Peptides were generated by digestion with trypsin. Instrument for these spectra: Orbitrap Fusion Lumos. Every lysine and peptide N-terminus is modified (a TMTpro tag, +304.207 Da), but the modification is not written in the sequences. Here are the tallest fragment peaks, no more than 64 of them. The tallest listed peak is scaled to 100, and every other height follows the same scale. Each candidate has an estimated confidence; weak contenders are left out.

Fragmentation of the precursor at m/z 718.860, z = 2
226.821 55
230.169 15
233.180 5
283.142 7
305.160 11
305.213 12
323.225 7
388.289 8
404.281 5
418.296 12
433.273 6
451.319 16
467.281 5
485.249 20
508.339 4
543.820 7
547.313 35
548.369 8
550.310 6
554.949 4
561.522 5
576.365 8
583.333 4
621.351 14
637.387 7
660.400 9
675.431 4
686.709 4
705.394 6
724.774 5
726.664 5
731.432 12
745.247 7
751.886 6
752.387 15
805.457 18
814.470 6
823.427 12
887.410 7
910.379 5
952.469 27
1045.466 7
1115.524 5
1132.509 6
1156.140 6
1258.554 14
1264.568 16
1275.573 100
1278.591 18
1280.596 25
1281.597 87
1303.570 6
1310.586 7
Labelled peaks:
* 305.160 = y2-NH3
* 305.213 = whole tag
* 485.249 = y3
* 550.310 = b3
* 621.351 = b4
* 752.387 = b5
* 823.427 = b6
* 887.410 = y7
* 952.469 = b7
* 1045.466 = y9
* 1115.524 = b8
ID: SGTAMAEYFR
Chance of being right: 99%
Could also be: none
Modifications: only the fixed ones
Chemical formula: C57[13C]7H98N14[15N]2O19S
Theoretical neutral mass: 1435.7090 Da
Intensity explained: 19%
Cleavages seen: 7 of 9
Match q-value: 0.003
From protein: ATP synthase subunit alpha (atpA, Q6MGM5)
Protein's organism: Bdellovibrio bacteriovorus
Measured neutral mass: 1435.705 Da
Peptide ends: one end was not made by the enzyme